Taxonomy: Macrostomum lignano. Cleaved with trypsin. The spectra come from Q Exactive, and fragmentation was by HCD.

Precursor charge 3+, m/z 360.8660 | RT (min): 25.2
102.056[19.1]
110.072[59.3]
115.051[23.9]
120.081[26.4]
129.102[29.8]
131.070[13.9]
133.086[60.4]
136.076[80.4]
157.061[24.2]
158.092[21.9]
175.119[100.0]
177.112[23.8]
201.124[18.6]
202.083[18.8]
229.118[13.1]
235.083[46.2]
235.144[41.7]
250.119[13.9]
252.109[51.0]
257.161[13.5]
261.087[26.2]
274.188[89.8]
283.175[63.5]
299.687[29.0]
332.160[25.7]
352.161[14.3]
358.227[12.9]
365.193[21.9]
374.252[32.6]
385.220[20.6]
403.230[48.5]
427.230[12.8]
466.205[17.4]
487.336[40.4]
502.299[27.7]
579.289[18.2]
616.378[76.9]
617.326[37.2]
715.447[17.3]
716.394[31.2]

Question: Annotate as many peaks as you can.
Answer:
175.12 → y1 +R
274.19 → y2 +V
403.23 → y3 +E
502.30 → y4 +V
617.33 → y5 +D
716.39 → y6 +V
427.23 → y7^2 +H
365.19 → b3 +LNH
579.29 → b5 +VD
158.09 → y1-17
257.16 → y2-17
385.22 → y3-18
352.16 → int. HVD
466.21 → int. NHVD
102.06 → E immonium
110.07 → H immonium

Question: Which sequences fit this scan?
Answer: {"LNHVDVEVR": 0.99}

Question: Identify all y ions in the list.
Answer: y1, y2, y3, y4, y5, y6 and y7.

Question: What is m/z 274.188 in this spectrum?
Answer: The ion y2 accounts for m/z 274.188: the last 2 residues (VR), charge 1+.